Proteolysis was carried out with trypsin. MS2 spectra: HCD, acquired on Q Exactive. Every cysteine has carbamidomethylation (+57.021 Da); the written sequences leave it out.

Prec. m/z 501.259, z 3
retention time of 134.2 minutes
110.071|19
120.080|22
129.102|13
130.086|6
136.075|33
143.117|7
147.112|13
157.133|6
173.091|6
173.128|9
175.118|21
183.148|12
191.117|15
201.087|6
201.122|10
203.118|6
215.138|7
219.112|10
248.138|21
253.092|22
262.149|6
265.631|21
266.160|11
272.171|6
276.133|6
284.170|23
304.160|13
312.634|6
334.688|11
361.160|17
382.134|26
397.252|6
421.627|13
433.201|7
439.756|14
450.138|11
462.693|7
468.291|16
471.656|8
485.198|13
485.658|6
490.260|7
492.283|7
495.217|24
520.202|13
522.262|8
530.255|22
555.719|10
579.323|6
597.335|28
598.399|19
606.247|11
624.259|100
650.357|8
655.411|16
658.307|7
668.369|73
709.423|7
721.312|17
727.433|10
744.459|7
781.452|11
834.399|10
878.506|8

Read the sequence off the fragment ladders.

Charge 3+ and m/z 501.259 put the neutral mass of the precursor at 1500.755 Da.

y series, C-terminal residue first, counted from water plus a proton (19.018):
y1 147.112: +128.094 = K
y2 284.170: +137.058 = H
y3 397.252: +113.082 = L/I
y4 468.291: +71.039 = A
y5 597.335: +129.044 = E
y6 668.369: +71.034 = A
y7 781.452: +113.083 = L/I
y8 878.506: +97.054 = P
Going from the last y ion to the whole peptide (MH+): 623.26 = an unresolved gap

For the b series, read from the N-terminus and start from a proton (1.007):
b2 253.092: +252.085 = possibly D + H (order not shown)
b3 382.134: +129.042 = E
b4 495.217: +113.083 = L/I
b5 624.259: +129.042 = E
b6 721.312: +97.053 = P
b7 834.399: +113.087 = L/I

Sequence with mass gaps: <252.085>ELEPLAEALHK. I and L are not distinguished.

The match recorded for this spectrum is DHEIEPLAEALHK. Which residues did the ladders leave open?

Gap 252.085 -> DH (252.086)
Its calculated mass is 1500.757 Da, and the precursor gives 1500.755.

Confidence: 99%
Fragment annotation:
mz,ion
147.112,y1
284.170,y2
397.252,y3
468.291,y4
597.335,y5
668.369,y6
334.688,y6^2
781.452,y7
878.506,y8
439.756,y8^2
253.092,b2
382.134,b3
495.217,b4
624.259,b5
312.634,b5^2
721.312,b6
361.160,b6^2
834.399,b7
129.102,y1-H2O
130.086,y1-NH3
266.160,y2-H2O
579.323,y5-H2O
650.357,y6-H2O
606.247,b5-H2O
173.091,internal-AE-CO
201.087,internal-AE
110.071,imm H